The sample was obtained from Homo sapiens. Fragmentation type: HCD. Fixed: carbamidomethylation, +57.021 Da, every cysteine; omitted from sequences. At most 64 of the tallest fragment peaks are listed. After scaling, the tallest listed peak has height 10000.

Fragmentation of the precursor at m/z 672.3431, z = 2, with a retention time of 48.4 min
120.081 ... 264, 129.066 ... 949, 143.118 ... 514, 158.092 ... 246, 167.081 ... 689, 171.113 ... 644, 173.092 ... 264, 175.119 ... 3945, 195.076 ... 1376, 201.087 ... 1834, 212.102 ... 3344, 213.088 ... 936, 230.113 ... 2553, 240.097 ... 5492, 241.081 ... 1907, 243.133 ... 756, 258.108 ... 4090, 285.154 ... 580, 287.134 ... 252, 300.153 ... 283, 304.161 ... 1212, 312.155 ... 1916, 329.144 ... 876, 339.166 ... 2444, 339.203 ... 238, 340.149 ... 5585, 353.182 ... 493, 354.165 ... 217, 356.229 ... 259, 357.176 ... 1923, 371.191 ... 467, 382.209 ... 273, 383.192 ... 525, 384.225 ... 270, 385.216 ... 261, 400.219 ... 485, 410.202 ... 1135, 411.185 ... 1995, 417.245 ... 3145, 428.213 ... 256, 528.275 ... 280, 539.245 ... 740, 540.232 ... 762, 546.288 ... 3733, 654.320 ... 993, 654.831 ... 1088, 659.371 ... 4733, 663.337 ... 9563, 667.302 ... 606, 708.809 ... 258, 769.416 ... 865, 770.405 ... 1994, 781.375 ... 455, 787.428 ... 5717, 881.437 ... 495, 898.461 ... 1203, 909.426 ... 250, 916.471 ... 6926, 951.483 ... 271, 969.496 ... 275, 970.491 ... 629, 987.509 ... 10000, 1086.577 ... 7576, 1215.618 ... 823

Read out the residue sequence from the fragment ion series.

Precursor m/z 672.3431, charge 2+, neutral mass 1342.672 Da.

Take water plus a proton (19.018) as the start and read the y series from the C-terminus:
y1 175.119: +156.101 = R
y2 304.161: +129.042 = E
y3 417.245: +113.084 = L/I
y4 546.288: +129.043 = E
y5 659.371: +113.083 = L/I
y6 787.428: +128.057 = Q
y7 916.471: +129.043 = E
y8 987.509: +71.038 = A
y9 1086.577: +99.068 = V
y10 1215.618: +129.041 = E
From the end of the y ladder to the whole peptide (MH+): 128.06 = Q

b ladder (N-terminus first), start = proton (1.007):
b2 258.108: +257.101 = a gap that fits A + W, or C(+57.02) + P, or E + Q (order open)
b3 357.176: +99.068 = V
b4 428.213: +71.037 = A

The match is QEVAEQLELER (calculated mass 1342.673 Da). The mass differences alone cannot distinguish L from I.

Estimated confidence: very high
Peak assignments:
143.118 internal VA-CO
158.092 y1-NH3
171.113 internal VA
173.092 internal AE-CO
175.119 y1
201.087 internal AE
230.113 a2
240.097 b2-H2O
241.081 b2-NH3
243.133 internal LE
258.108 b2
287.134 y2-NH3
300.153 internal EVA
304.161 y2
329.144 internal AEQ
339.166 b3-H2O
340.149 b3-NH3
353.182 internal EQL-H2O
357.176 b3
371.191 internal EQL
385.216 y6-H2O++
400.219 y3-NH3
410.202 b4-H2O
411.185 b4-NH3
417.245 y3
428.213 b4
528.275 y4-H2O
539.245 b5-H2O
540.232 b5-NH3
546.288 y4
659.371 y5
663.337 precursor-H2O++
667.302 b6-H2O
769.416 y6-H2O
770.405 y6-NH3
781.375 b7-NH3
787.428 y6
898.461 y7-H2O
909.426 b8-H2O
916.471 y7
969.496 y8-H2O
970.491 y8-NH3
987.509 y8
1086.577 y9
1215.618 y10